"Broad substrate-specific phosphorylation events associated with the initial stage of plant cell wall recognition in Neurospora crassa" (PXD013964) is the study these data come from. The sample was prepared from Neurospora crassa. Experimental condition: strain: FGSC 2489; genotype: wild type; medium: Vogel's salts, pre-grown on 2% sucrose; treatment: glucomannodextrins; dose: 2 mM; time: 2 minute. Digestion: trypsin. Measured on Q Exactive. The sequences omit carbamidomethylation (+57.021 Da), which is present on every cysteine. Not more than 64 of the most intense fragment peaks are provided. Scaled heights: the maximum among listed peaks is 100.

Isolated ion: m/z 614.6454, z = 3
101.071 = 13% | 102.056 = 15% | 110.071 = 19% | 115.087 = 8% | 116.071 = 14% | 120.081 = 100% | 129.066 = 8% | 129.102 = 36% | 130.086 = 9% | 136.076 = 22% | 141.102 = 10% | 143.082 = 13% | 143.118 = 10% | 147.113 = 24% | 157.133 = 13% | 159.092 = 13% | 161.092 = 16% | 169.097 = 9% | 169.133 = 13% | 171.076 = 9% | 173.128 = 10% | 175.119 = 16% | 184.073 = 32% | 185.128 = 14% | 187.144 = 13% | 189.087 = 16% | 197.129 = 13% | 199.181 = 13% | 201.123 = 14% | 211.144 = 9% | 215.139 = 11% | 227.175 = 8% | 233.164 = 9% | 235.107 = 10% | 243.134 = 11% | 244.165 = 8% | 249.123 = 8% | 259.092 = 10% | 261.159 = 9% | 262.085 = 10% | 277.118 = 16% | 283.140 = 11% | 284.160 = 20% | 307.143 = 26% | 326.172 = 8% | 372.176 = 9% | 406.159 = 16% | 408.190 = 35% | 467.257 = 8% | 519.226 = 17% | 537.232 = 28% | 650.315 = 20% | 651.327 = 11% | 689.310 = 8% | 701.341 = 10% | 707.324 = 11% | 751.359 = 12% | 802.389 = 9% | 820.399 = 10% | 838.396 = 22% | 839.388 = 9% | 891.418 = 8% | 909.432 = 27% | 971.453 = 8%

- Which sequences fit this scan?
  TSLFEELIASTIETCK
Assignment confidence: 99%

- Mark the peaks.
  102.056 → imm E
120.081 → imm F
129.102 → y1-H2O
130.086 → y1-NH3
147.113 → y1
157.133 → internal IA-CO
161.092 → a2
171.076 → b2-H2O
173.128 → internal SL-CO
185.128 → internal IA
187.144 → internal TI-CO
189.087 → b2
197.129 → internal TI-H2O
199.181 → internal LI-CO
201.123 → internal SL
215.139 → internal TI
227.175 → internal LI
233.164 → internal LF-CO
243.134 → internal EL
249.123 → internal FE-CO
259.092 → internal EE
261.159 → internal LF
262.085 → internal TC
277.118 → internal FE
284.160 → b3-H2O
307.143 → y2
372.176 → internal EEL
406.159 → internal FEE
408.190 → y3
519.226 → y4-H2O
537.232 → y4
650.315 → y5
689.310 → b6-H2O
707.324 → b6
751.359 → y6
802.389 → b7-H2O
820.399 → b7
838.396 → y7
891.418 → y8-H2O
909.432 → y8

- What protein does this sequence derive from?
  Sporulation protein RMD1 (NCU07558, Q7S1Z5), residues 409 to 424.

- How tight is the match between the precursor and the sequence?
  From the calculated m/z, 614.6449, an error of +0.8 ppm follows.

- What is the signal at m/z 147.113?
  At m/z 147.113: y1, corresponding to the last residue (K), charge 1+.